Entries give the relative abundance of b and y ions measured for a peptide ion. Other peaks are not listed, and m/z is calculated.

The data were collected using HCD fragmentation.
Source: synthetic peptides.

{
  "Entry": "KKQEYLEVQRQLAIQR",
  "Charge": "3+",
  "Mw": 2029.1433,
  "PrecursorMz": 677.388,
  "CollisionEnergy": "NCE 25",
  "mz_array": [129.102,175.119,257.197,303.178,385.256,487.299,506.804,514.298,556.338,600.383,620.860,651.862,715.891,728.441,758.933,790.446,807.952,823.455,864.494,887.484,919.488,928.523,951.531],
  "intensity_array": [28,9,17,1,4,2,3,3,14,1,5,2,2,2,19,2,3,29,3,100,3,4,39],
  "label": ["b2 2+","y1","b2","y2","b3","y4","y8 2+","b4","y9 2+","y5","y10 2+","b10 2+","b11 2+","y6","y12 2+","b6","b13 2+","y13 2+","b14 2+","y14 2+","b7","b15 2+","y15 2+"]
}

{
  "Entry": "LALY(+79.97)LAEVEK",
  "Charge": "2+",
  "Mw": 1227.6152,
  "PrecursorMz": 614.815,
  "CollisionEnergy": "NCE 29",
  "mz_array": [147.113,185.128,276.155,298.213,375.224,504.266,522.754,541.242,558.273,575.304,654.326,688.388,725.363,854.406,931.417,953.474,1044.501,1115.538],
  "intensity_array": [6,33,7,7,9,10,100,14,33,17,2,29,2,3,53,1,57,21],
  "label": ["y1","b2","y2","b3","y3","y4","y8 2+","b4","y9 2+","y5","b5","y6","b6","b7","y7","b8","y8","y9"]
}

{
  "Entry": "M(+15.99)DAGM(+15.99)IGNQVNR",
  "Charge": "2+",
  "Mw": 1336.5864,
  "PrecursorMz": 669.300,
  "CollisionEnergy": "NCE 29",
  "mz_array": [175.119,263.070,289.162,334.107,388.230,391.128,474.240,502.751,516.289,538.164,538.269,630.332,651.248,687.353,800.437,947.473,950.371,1004.494,1075.531,1190.558],
  "intensity_array": [10,41,22,29,14,13,2,2,10,17,4,13,7,100,51,13,2,45,16,5],
  "label": ["y1","b2","y2","b3","y3","b4","y8 2+","y9 2+","y4","b5","y10 2+","y5","b6","y6","y7","y8","b9","y9","y10","y11"]
}

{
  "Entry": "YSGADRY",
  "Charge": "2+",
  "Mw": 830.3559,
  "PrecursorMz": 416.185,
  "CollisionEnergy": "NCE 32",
  "mz_array": [182.081,251.103,338.182,453.209,524.246,581.268,650.289,668.300],
  "intensity_array": [1,6,19,6,8,73,7,100],
  "label": ["y1","b2","y2","y3","y4","y5","b6","y6"]
}

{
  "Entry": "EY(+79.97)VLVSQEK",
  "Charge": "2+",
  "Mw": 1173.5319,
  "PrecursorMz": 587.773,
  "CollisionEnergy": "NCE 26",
  "mz_array": [147.113,276.155,373.080,404.214,472.148,491.246,585.232,590.314,684.300,703.398,802.467,1045.497],
  "intensity_array": [6,6,12,5,12,100,9,53,3,36,18,2],
  "label": ["y1","y2","b2","y3","b3","y4","b4","y5","b5","y6","y7","y8"]
}

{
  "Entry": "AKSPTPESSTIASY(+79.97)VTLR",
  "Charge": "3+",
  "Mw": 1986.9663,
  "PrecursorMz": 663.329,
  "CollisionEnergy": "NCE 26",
  "mz_array": [175.119,200.139,287.171,288.203,389.251,409.694,445.213,485.272,488.319,493.743,501.755,550.285,585.804,711.367,731.349,752.358,798.399,800.369,818.381,851.408,885.431,889.418,894.924,986.479,1002.502,1099.563,1170.600],
  "intensity_array": [7,9,2,6,9,19,39,10,13,3,9,13,13,6,24,17,3,3,77,3,5,100,7,27,17,19,6],
  "label": ["y1","b2","b3","y2","y3","y6 2+","y7 2+","b5","y4","b10 2+","y8 2+","b11 2+","b12 2+","b7","y5","y13 2+","b8","b15 2+","y6","y15 2+","b9","y7","y16 2+","b10","y8","b11","b12"]
}

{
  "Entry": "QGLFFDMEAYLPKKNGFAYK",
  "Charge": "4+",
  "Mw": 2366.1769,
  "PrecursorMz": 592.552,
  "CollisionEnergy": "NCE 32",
  "mz_array": [147.113,186.087,299.171,310.176,381.213,446.240,467.263,478.272,526.798,528.282,553.957,583.340,585.303,593.308,664.872,699.346,700.390,708.335,764.912,827.441,830.432,839.376,887.945,955.536,961.479,1029.511,1052.589],
  "intensity_array": [14,7,23,9,7,11,3,7,100,5,4,34,9,58,30,10,76,27,53,15,26,5,31,5,8,4,58],
  "label": ["y1","b2","b3","y2","y3","b4","y12 3+","y8 2+","y9 2+","y4","y14 3+","y10 2+","y5","b5","y11 2+","y6","y12 2+","b6","y13 2+","y7","y14 2+","b7","y15 2+","y8","y16 2+","b18 2+","y9"]
}

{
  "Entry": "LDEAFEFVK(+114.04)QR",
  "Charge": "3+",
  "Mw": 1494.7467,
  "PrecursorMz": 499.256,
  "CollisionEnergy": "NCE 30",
  "mz_array": [175.119,229.118,273.161,303.178,322.696,358.161,396.230,429.198,460.751,534.285,545.315,569.804,576.266,644.384,691.839,705.309,791.452,852.377,920.495,1067.563,1138.600],
  "intensity_array": [17,30,7,25,9,8,8,10,3,6,100,5,6,61,5,8,61,3,40,14,6],
  "label": ["y1","b2","y3 2+","y2","y4 2+","b3","y5 2+","b4","y6 2+","y7 2+","y3","y8 2+","b5","y4","y10 2+","b6","y5","b7","y6","y7","y8"]
}

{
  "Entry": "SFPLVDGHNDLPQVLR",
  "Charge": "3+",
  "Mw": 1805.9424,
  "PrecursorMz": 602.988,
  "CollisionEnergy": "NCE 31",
  "mz_array": [175.119,235.108,288.203,306.695,332.160,387.271,515.330,546.301,574.812,612.383,632.326,681.860,725.467,738.402,786.928,840.494,954.537,1091.596,1148.617,1263.644,1362.712],
  "intensity_array": [11,18,6,26,2,6,9,9,18,92,26,66,24,43,100,15,22,5,9,11,4],
  "label": ["y1","b2","y2","y5 2+","b3","y3","y4","y9 2+","y10 2+","y5","y11 2+","y12 2+","y6","y13 2+","y14 2+","y7","y8","y9","y10","y11","y12"]
}

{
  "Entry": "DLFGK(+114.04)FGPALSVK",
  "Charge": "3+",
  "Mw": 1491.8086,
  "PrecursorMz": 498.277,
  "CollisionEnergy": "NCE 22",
  "mz_array": [147.113,229.118,307.697,333.213,336.208,376.187,409.742,440.222,446.297,517.334,530.811,559.322,614.387,632.856,671.409,675.346,818.477,822.414,879.436],
  "intensity_array": [2,23,12,3,6,3,3,3,3,3,6,23,15,100,13,2,10,2,3],
  "label": ["y1","b2","y6 2+","y3","y7 2+","b3","y8 2+","b7 2+","y4","y5","y9 2+","y10 2+","y6","y11 2+","y7","b5","y8","b6","b7"]
}

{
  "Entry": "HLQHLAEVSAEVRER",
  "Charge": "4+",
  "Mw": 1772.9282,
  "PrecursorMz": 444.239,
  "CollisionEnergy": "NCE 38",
  "mz_array": [175.119,251.150,258.638,280.169,304.162,315.180,344.690,350.698,379.209,380.209,415.219,423.725,464.754,465.916,473.259,516.268,537.781,559.331,573.299,629.352,629.841,688.374,698.371,700.389,759.411,829.432,846.443,945.511],
  "intensity_array": [53,48,37,52,10,18,2,14,42,20,15,33,3,4,51,67,46,9,100,3,27,3,6,3,3,49,16,8],
  "label": ["y1","b2","b4 2+","y4 2+","y2","b5 2+","y5 2+","b6 2+","b3","y6 2+","b7 2+","y7 2+","b8 2+","y12 3+","y8 2+","b4","y9 2+","y4","y10 2+","b5","y11 2+","y5","y12 2+","b6","y6","b7","y7","y8"]
}

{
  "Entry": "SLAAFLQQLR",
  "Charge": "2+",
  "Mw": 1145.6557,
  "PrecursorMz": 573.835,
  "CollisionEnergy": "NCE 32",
  "mz_array": [175.119,201.123,272.160,288.203,329.206,343.198,402.740,416.262,438.259,473.777,490.266,544.320,657.404,804.473,875.510,946.547],
  "intensity_array": [12,69,59,9,2,15,10,14,2,1,5,50,66,84,66,100],
  "label": ["y1","b2","b3","y2","y5 2+","b4","y6 2+","y3","y7 2+","y8 2+","b5","y4","y5","y6","y7","y8"]
}